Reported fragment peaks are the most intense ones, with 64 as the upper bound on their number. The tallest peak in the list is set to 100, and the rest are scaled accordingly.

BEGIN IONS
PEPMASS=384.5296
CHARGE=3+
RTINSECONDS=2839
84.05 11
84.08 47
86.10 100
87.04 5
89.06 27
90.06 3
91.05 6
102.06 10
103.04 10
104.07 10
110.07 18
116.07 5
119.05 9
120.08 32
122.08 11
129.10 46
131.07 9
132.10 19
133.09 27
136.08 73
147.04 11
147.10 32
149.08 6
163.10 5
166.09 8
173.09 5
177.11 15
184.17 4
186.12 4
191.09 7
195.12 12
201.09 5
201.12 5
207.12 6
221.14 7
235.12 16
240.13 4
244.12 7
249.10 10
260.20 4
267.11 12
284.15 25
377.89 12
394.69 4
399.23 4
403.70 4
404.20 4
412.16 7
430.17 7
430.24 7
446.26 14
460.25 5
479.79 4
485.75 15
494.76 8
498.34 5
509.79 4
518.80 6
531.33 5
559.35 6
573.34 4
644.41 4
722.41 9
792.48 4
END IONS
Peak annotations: y(1) +L = 132.10 | y(4) +KEG = 446.26 | y(5) +I = 559.35 | y(6) +Y = 722.41 | y(7)²⁺ +H = 430.24 | y(8)²⁺ +E = 494.76 | b(3) +YEH = 430.17 | y(8)-H2O²⁺ = 485.75 | b(3)-H2O = 412.16 | imm(E-H2O) = 84.05 | imm(K-NH3) = 84.08 | imm(L/I) = 86.10 | imm(E) = 102.06 | imm(H) = 110.07 | imm(Y) = 136.08
ID: YEHYIKEGL (99%)
Molecular formula: C54H78N12O16
Matched intensity: 42%
Bonds covered: 6 of 8
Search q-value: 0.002

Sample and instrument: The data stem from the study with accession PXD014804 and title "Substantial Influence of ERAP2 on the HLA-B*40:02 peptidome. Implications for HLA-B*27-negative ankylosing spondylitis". Taxonomy: Homo sapiens. The sample: strain: HMy2.C1R transfected with HLA-B*40:02; material: B lymphoblastoid cells; extract: HLA class I-bound peptides (W6/32 immunoaffinity, acid elution). No digest: the peptides were measured without adding a protease. Mass spectrometer: Q Exactive. Fragmentation method: HCD.